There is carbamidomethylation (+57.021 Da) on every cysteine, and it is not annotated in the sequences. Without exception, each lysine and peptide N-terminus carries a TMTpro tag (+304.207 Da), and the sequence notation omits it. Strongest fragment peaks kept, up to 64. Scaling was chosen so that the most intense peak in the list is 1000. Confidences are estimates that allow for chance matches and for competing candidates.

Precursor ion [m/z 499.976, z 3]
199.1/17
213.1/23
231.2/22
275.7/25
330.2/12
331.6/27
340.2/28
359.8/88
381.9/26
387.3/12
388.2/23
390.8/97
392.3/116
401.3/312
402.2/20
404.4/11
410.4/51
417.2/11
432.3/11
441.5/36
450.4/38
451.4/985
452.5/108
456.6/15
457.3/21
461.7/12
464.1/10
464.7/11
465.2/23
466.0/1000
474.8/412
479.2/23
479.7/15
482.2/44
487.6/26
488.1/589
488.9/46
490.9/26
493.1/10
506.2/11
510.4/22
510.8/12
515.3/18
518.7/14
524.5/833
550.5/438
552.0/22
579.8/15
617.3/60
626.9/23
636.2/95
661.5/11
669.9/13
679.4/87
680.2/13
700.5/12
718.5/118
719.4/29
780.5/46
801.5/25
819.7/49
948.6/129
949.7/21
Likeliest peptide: VNVTTEVK - 99%
Explained intensity: 77% | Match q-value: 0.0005 | Species: Mus musculus
What each peak is: {"275.7": "y2^2", "340.2": "y3^2", "359.8": "b4^2", "390.8": "y4^2", "401.3": "b5-H2O^2", "410.4": "b5^2", "441.5": "y5^2", "451.4": "y1", "452.5": "y1 13C", "466.0": "b6-H2O^2", "474.8": "b6^2", "490.9": "y6^2", "524.5": "b7^2", "550.5": "y2", "617.3": "b3", "679.4": "y3", "680.2": "y3 13C", "718.5": "b4", "719.4": "b4 13C", "780.5": "y4", "819.7": "b5", "948.6": "b6", "949.7": "b6 13C"}

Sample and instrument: Sample organism: Mus musculus. Sample conditions: material: retina; mixed conditions: nine mouse strains at 4, 12 and 18 months, both sexes, plus pooled carrier channel. The peptides come from proteins digested with trypsin. Acquisition details: instrument Orbitrap Eclipse, fragmentation CID. Fragment m/z values are accurate only to about 0.5.